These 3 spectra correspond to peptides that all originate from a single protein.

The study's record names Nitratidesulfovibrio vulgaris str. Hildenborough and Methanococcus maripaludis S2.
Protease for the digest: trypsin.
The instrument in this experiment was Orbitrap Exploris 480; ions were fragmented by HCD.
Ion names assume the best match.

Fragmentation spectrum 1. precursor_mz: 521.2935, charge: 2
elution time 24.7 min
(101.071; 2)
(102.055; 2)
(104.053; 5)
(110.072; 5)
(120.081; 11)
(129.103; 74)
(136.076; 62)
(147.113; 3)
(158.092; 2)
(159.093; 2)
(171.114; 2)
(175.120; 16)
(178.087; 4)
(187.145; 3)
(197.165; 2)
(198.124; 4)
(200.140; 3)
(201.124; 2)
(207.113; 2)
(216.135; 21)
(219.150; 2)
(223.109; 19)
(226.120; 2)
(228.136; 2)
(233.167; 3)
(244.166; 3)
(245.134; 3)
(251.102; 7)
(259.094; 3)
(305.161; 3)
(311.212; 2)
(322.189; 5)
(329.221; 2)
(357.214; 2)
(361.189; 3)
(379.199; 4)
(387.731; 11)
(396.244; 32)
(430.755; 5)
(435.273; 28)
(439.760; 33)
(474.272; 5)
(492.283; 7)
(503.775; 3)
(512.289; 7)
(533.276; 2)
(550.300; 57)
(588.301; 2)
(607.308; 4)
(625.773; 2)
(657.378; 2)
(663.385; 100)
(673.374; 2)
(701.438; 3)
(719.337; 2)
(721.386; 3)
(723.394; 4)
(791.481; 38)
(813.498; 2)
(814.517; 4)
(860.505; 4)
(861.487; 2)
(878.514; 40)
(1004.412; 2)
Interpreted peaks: imm(F) (120.081), imm(Y) (136.076), y1-NH3 (158.092), y1 (175.120), SK-H2O internal (198.124), SK internal (216.135), a2 (223.109), b2 (251.102), y2-NH3 (305.161), SKL-H2O internal (311.212), y2 (322.189), SKL internal (329.221), KLD internal (357.214), b3-H2O (361.189), b3 (379.199), y6-NH3++ (387.731), y6++ (396.244), y7-H2O++ (430.755), y3 (435.273), y7++ (439.760), b4-H2O (474.272), b4 (492.283), precursor-H2O++ (512.289), y4-NH3 (533.276), y4 (550.300), b5 (607.308), y5 (663.385), y6 (791.481), y7-H2O (860.505), y7-NH3 (861.487), y7 (878.514)
First choice: YSKLDLFR
Match probability: 99%
Alternatives: none close

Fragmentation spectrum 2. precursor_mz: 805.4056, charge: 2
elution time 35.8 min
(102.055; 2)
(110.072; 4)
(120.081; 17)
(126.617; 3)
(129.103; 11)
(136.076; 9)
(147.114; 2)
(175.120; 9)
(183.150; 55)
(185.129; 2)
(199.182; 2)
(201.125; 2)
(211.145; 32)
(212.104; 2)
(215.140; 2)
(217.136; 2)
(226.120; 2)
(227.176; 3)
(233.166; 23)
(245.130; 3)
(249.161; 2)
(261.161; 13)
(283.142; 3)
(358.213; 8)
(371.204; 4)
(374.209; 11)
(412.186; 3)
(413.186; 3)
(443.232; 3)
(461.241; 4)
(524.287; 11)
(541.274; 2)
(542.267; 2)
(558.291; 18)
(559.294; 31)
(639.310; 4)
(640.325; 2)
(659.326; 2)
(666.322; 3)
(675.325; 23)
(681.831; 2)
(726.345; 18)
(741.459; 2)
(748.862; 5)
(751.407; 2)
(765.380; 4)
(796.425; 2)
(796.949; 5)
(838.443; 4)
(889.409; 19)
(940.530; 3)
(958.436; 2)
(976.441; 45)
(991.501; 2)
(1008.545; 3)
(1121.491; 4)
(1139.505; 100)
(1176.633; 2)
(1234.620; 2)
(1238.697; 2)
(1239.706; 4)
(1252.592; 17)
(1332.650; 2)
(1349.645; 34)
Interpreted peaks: imm(F) (120.081), imm(Y) (136.076), y1 (175.120), PI-CO internal (183.150), PI internal (211.145), FP-CO internal (217.136), a2 (233.166), FP internal (245.130), b2 (261.161), b3 (358.213), PIY internal (374.209), PIYS internal (461.241), y4 (524.287), y5 (639.310), y11-H2O++ (666.322), y11++ (675.325), y6 (726.345), y12++ (748.862), y7 (889.409), y8-H2O (958.436), y8 (976.441), y9-H2O (1121.491), y9 (1139.505), y10 (1252.592), y11 (1349.645)
First choice: IFPIYSYSDTTFR
Match probability: 99%
Alternatives: none close

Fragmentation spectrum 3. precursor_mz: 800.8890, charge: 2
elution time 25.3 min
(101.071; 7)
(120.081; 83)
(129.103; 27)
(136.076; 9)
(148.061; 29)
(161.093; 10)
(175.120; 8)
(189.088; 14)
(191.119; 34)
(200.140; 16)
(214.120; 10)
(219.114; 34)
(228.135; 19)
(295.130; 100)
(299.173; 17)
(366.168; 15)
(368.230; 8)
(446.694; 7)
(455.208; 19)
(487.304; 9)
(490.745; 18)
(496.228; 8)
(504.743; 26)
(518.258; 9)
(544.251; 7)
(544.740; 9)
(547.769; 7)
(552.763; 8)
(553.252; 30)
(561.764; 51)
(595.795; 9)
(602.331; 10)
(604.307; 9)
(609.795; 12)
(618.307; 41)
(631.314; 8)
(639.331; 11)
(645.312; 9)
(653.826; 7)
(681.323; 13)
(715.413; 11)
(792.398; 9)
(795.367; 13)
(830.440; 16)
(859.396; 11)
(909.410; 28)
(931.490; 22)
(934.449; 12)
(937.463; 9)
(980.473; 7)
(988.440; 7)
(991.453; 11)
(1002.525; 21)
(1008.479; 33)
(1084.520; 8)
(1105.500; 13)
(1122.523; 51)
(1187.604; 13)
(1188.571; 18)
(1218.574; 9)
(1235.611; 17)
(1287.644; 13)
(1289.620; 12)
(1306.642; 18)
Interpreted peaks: imm(F) (120.081), imm(Y) (136.076), y1 (148.061), a2 (161.093), b2 (189.088), AF-CO internal (191.119), NI-CO internal (200.140), NV internal (214.120), AF internal (219.114), NI internal (228.135), y2 (295.130), NIA internal (299.173), y3 (366.168), b8-NH3++ (446.694), b8++ (455.208), b9-NH3++ (496.228), b9++ (504.743), b5 (518.258), b10-H2O++ (552.763), b10-NH3++ (553.252), b10++ (561.764), b11-NH3++ (609.795), b11++ (618.307), b12-NH3++ (645.312), b12++ (653.826), b6 (681.323), b7 (795.367), b8 (909.410), b9-NH3 (991.453), b9 (1008.479), b10-NH3 (1105.500), b10 (1122.523), b11-NH3 (1218.574), b11 (1235.611), b12-NH3 (1289.620), b12 (1306.642)
First choice: TSSNKYNNVNIAFE
Match probability: 99%
Alternatives: none close

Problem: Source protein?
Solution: Probable minor pilin MMP0601 (MMP0601, Q6LZM3, Methanococcus maripaludis).

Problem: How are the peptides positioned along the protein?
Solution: YSKLDLFR (206-213), IFPIYSYSDTTFR (214-226), TSSNKYNNVNIAFE (282-295).

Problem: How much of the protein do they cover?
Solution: They account for 35 of the protein's 295 residues (12%).